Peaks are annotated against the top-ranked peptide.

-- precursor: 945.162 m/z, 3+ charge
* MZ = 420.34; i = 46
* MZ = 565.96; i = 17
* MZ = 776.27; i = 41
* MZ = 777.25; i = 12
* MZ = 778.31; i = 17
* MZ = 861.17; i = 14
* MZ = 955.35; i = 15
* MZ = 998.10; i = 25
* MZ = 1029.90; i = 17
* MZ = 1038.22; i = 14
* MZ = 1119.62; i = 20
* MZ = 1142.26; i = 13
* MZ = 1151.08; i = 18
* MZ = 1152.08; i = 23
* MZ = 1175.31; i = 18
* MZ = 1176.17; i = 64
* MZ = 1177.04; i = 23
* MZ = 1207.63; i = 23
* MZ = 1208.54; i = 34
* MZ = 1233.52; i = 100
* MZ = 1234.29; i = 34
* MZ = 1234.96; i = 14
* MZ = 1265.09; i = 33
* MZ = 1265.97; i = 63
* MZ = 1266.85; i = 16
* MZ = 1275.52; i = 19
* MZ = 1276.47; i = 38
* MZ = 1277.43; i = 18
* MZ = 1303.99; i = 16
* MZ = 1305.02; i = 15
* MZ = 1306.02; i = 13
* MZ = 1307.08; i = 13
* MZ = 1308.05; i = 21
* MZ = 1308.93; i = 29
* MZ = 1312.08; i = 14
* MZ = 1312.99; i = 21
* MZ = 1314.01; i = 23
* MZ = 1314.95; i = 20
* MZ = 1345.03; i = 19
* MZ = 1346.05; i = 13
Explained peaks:
mz,ion
420.34,b1
776.27,b5
777.25,b5 isotope
778.31,y4
955.35,b14++
1029.90,y14++
1151.08,y17++
1207.63,y18++
Top hit: [+304.2054]-DLGADYVLTEEELRM[+15.9949]PETK[+304.2054] (prob. 0.90)
Mods: an iTRAQ 8-plex tag on the N-terminus, oxidation on M15 and an iTRAQ 8-plex tag on K19 | Formula: C109[13C]14H201N29[15N]2O42S | Calculated mass: 2832.4676 Da | Share of listed intensity explained: 19% | Bonds covered: 5 of 18 | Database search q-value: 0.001 | Protein: Enoyl-[acyl-carrier-protein] reductase, mitochondrial (Mecr, Q9Z311) | Location: 230-248 | Observed mass: 2832.464 Da | Stretches of unproven order: G3-D5, Y6-R14, P16-K19

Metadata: Species of origin: Rattus rattus. The sample: material: INS-1E insulinoma cells; strain: INS-1E. The protease here was trypsin. Spectra were recorded on LTQ Orbitrap Velos using CID fragmentation. MS2 resolution: low (0.5 m/z tolerance).